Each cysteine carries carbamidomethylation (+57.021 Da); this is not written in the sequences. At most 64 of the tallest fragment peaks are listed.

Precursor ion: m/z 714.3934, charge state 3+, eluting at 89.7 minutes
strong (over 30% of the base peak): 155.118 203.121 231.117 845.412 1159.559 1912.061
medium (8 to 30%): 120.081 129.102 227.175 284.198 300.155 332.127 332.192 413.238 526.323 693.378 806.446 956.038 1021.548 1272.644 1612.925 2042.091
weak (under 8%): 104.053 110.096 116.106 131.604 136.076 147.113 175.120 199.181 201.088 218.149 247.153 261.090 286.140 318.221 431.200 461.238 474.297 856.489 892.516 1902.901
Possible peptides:
#1 VMEAVLILLGKEPTWENAK (confidence 99%)
Molecular formula: C98H161N23O28S
Calculated monoisotopic mass: 2140.1602 Da
Backbone bonds with an ion: 12 of 18
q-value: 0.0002
Residues whose order the peaks leave open: E3-A4, G10-E12, P13-W15
Fragment assignments: 104.053 [immonium M] | 129.102 [y1-H2O] | 147.113 [y1] | 199.181 [int. LI-CO] | 201.088 [int. EA] | 203.121 [a2] | 218.149 [y2] | 227.175 [int. LI] | 231.117 [b2] | 261.090 [int. ME] | 284.198 [int. AVL] | 300.155 [int. EAV] | 332.127 [int. MEA] | 332.192 [y3] | 413.238 [int. EAVL] | 431.200 [b4] | 461.238 [y4] | 693.378 [y12²⁺] | 806.446 [y14²⁺] | 845.412 [y7] | 956.038 [y17²⁺] | 1021.548 [y18²⁺] | 1159.559 [y10] | 1272.644 [y11] | 2042.091 [y18]

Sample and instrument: Sample origin: Drosophila melanogaster. The sample: strain: w1118; material: sperm from seminal vesicles; time: 7 days old; medium: cornmeal medium. enzyme=trypsin. Tandem mass spectra were obtained on Q Exactive.